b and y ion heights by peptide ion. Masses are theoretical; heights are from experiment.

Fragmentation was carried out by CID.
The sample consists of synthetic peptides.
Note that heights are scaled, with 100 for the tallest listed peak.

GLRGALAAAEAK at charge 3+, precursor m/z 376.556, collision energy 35
147.1128 (2) (y_1)
171.1128 (3) (b_2)
174.0999 (1) (y_3^2+)
209.6185 (5) (y_4^2+)
218.1499 (15) (y_2)
228.1399 (3) (b_5^2+)
245.1370 (52) (y_5^2+)
280.6556 (74) (y_6^2+)
284.6819 (49) (b_6^2+)
320.2005 (100) (b_7^2+)
327.2139 (5) (b_3)
337.1976 (12) (y_7^2+)
347.1925 (15) (y_3)
355.7190 (89) (b_8^2+)
384.2354 (1) (b_4)
391.2376 (14) (b_9^2+)
401.2269 (1) (y_9^2+)
418.2296 (78) (y_4)
455.2725 (30) (b_5)
455.7589 (30) (b_10^2+)
479.2774 (3) (y_10^2+)
489.2667 (99) (y_5)
491.2774 (5) (b_11^2+)
535.8195 (2) (y_11^2+)
560.3038 (50) (y_6)
568.3566 (44) (b_6)
639.3937 (30) (b_7)
673.3879 (1) (y_7)
710.4308 (4) (b_8)
781.4679 (1) (b_9)

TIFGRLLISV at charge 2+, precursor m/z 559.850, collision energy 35
205.1183 (47) (y_2)
215.1390 (21) (b_2)
288.1686 (1) (b_5^2+)
318.2024 (29) (y_3)
350.7394 (1) (y_6^2+)
362.2074 (3) (b_3)
401.2527 (3) (b_7^2+)
419.2289 (1) (b_4)
431.2864 (5) (y_4)
452.7844 (49) (y_8^2+)
457.7947 (11) (b_8^2+)
501.3108 (68) (b_9^2+)
509.3264 (5) (y_9^2+)
544.3705 (5) (y_5)
575.3300 (4) (b_5)
688.4141 (6) (b_6)
700.4716 (3) (y_6)
757.4930 (11) (y_7)
801.4981 (65) (b_7)
904.5615 (76) (y_8)
914.5822 (100) (b_8)
1001.6143 (10) (b_9)

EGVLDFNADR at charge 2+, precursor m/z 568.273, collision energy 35
175.1190 (3) (y_1)
187.0713 (5) (b_2)
286.1397 (17) (b_3)
290.1459 (11) (y_2)
311.6508 (1) (y_5^2+)
361.1830 (19) (y_3)
369.1643 (1) (y_6^2+)
399.2238 (5) (b_4)
425.7063 (14) (y_7^2+)
475.2259 (47) (y_4)
475.2405 (47) (y_8^2+)
503.7513 (1) (y_9^2+)
514.2507 (8) (b_5)
622.2944 (81) (y_5)
661.3192 (3) (b_6)
737.3213 (100) (y_6)
775.3621 (1) (b_7)
846.3992 (1) (b_8)
850.4053 (57) (y_7)
949.4738 (2) (y_8)
961.4261 (2) (b_9)
1006.4952 (1) (y_9)

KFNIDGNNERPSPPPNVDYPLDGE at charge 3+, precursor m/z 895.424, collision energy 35
276.1707 (1) (b_2)
320.1089 (1) (y_3)
338.1767 (1) (b_6^2+)
390.2136 (1) (b_3)
433.1929 (1) (y_4)
452.2196 (1) (b_8^2+)
503.2976 (1) (b_4)
516.7409 (1) (b_9^2+)
530.2457 (30) (y_5)
594.7914 (8) (b_10^2+)
618.3246 (2) (b_5)
643.3178 (1) (b_11^2+)
675.3461 (1) (b_6)
686.8339 (25) (b_12^2+)
693.3090 (10) (y_6)
735.3602 (1) (b_13^2+)
783.8866 (4) (b_14^2+)
789.3890 (1) (b_7)
808.3359 (4) (y_7)
826.8994 (1) (y_15^2+)
832.4130 (1) (b_15^2+)
889.4344 (1) (b_16^2+)
903.4319 (1) (b_8)
907.4044 (1) (y_8)
938.9686 (20) (b_17^2+)
948.4421 (1) (y_17^2+)
996.4821 (24) (b_18^2+)
1005.4636 (1) (y_18^2+)
1021.4473 (1) (y_9)
1032.4745 (1) (b_9)
1033.9744 (2) (y_19^2+)
1078.0138 (100) (b_19^2+)
1091.4878 (1) (y_20^2+)
1118.5000 (2) (y_10)
1126.5402 (2) (b_20^2+)
1148.0298 (1) (y_21^2+)
1183.0822 (12) (b_21^2+)
1188.5756 (1) (b_10)
1205.0513 (1) (y_22^2+)
1215.5529 (1) (y_11)
1240.5957 (8) (b_22^2+)
1269.1064 (3) (b_23^2+)
1278.5854 (1) (y_23^2+)
1312.6056 (7) (y_12)
1372.6604 (1) (b_12)
1399.6376 (1) (y_13)
1469.7131 (1) (b_13)
1496.6903 (2) (y_14)
1652.7915 (1) (y_15)